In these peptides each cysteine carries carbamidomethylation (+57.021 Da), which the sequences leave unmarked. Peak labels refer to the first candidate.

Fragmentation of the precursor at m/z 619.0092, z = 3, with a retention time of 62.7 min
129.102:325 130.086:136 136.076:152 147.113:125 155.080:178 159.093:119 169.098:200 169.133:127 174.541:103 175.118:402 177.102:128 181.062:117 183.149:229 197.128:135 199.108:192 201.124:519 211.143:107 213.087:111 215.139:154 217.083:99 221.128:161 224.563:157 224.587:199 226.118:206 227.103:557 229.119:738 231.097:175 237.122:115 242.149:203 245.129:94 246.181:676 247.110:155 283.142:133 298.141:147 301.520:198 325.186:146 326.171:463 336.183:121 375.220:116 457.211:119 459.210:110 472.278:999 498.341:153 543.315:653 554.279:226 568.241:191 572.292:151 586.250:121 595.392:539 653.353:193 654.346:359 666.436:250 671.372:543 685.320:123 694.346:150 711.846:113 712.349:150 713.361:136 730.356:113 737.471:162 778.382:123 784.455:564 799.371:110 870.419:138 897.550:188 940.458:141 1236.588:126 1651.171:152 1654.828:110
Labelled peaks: {"y1": 147.113, "y2": 246.181, "y3": 375.220, "y4": 472.278, "y5": 543.315, "y7": 784.455, "y8": 897.550, "b2": 229.119, "b5": 572.292, "b6": 671.372, "y1-H2O": 129.102, "y1-NH3": 130.086, "y6-NH3": 654.346, "b5-H2O": 554.279, "b6-H2O": 653.353, "b9-H2O": 940.458, "a2": 201.124, "internal-AP": 169.098, "internal-LT-H2O": 197.128, "internal-PE-CO": 199.108, "internal-TE-H2O": 213.087, "internal-LT": 215.139, "internal-ES": 217.083, "internal-PE": 227.103, "internal-TE": 231.097, "internal-LQ": 242.149, "internal-APE": 298.141, "internal-PEV": 326.171, "internal-TEVE": 459.210}
Peptide: VELTEVESALLQAPEVK [99%]
PTMs: none
Elemental formula: C82H139N19O29
Error: +3.9 ppm
Explained intensity: 59%
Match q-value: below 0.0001
Neutral mass: 1854.006 Da

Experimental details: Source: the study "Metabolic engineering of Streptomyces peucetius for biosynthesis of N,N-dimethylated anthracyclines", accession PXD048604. Sample origin: Streptomyces peucetius subsp. caesius. The digestion used trypsin. Tandem mass spectra were obtained on Q Exactive HF by means of HCD fragmentation.